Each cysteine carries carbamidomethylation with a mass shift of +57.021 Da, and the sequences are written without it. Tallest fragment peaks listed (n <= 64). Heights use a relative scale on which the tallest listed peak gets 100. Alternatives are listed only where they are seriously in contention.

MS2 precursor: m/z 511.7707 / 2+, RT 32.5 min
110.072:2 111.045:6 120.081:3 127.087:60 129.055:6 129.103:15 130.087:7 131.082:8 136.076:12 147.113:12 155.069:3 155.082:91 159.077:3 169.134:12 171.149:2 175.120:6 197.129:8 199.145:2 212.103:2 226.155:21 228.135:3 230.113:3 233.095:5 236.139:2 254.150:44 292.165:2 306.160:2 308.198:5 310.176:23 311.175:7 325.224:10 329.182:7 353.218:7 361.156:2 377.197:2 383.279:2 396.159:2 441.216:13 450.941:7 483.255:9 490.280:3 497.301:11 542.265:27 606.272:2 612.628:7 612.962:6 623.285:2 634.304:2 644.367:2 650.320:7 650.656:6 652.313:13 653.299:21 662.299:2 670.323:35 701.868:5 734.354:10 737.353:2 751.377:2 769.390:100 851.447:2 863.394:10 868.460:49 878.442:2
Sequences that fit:
* GPVVQTMYK (prob. 0.99)
Elemental formula: C46H75N11O13S | Bond coverage: 8 of 8 | Protein's organism: Homo sapiens | Precursor neutral mass: 1021.527 Da | Residues whose order the peaks leave open: none
Annotation: 127.087 a2 | 129.103 y1-18 | 130.087 y1-17 | 136.076 immonium Y | 147.113 y1 | 155.082 b2 | 169.134 internal PV-28 | 171.149 internal VV-28 | 197.129 internal PV | 199.145 internal VV | 212.103 internal QT-18 | 226.155 a3 | 228.135 internal VQ | 230.113 internal QT | 233.095 internal TM | 236.139 b3-18 | 254.150 b3 | 292.165 y2-18 | 310.176 y2 | 325.224 a4 | 329.182 internal VQT | 353.218 b4 | 361.156 internal QTM | 396.159 internal TMY | 441.216 y3 | 483.255 y8^2 | 542.265 y4 | 652.313 y5-18 | 653.299 y5-17 | 670.323 y5 | 751.377 y6-18 | 769.390 y6 | 868.460 y7

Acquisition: The sample was sourced from Homo sapiens. Fragmentation was carried out by HCD.